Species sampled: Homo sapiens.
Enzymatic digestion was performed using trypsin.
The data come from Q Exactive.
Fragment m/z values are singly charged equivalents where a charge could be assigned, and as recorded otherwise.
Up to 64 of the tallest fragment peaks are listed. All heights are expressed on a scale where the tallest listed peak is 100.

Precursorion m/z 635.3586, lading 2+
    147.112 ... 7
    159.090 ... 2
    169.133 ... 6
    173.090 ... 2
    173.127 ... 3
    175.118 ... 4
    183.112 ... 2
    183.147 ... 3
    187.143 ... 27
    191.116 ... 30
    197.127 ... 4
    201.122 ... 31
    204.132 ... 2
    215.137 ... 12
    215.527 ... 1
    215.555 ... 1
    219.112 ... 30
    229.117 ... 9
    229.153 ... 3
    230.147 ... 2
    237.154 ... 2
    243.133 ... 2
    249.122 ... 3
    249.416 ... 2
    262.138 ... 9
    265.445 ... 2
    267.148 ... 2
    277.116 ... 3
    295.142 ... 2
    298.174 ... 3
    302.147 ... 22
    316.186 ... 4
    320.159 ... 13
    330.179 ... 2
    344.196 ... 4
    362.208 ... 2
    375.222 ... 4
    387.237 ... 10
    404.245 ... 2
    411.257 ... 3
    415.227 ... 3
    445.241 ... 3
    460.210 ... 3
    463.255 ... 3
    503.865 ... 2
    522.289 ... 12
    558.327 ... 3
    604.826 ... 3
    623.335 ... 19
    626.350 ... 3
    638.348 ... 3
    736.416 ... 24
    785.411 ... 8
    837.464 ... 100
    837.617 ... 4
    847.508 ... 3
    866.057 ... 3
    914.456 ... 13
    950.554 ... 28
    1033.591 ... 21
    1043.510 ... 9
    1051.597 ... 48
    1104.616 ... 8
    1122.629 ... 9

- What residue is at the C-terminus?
  Lysine, symbol K.

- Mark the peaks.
  m/z 147.112: y1+
m/z 262.138: y2+
m/z 375.222: y3+
m/z 522.289: y4+
m/z 623.335: y5+
m/z 736.416: y6+
m/z 837.464: y7+
m/z 950.554: y8+
m/z 1051.597: y9+
m/z 1122.629: y10+
m/z 219.112: b2+
m/z 320.159: b3+
m/z 1033.591: y9-H2O+
m/z 1104.616: y10-H2O+
m/z 302.147: b3-H2O+
m/z 191.116: a2+
m/z 626.350: precursor-H2O++
m/z 173.090: internal AT
m/z 187.143: internal TI-CO
m/z 197.127: internal TI-H2O
m/z 201.122: internal ID-CO
m/z 215.137: internal TI
m/z 229.117: internal ID
m/z 249.122: internal TF
m/z 298.174: internal TIT-H2O
m/z 316.186: internal TIT
m/z 344.196: internal LTF-H2O
m/z 362.208: internal LTF
m/z 463.255: internal TLTF

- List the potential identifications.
  FATITLTFIDK (99%)

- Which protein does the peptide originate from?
  Activator of 90 kDa heat shock protein ATPase homolog 1 (AHSA1, O95433), residues 284 to 294.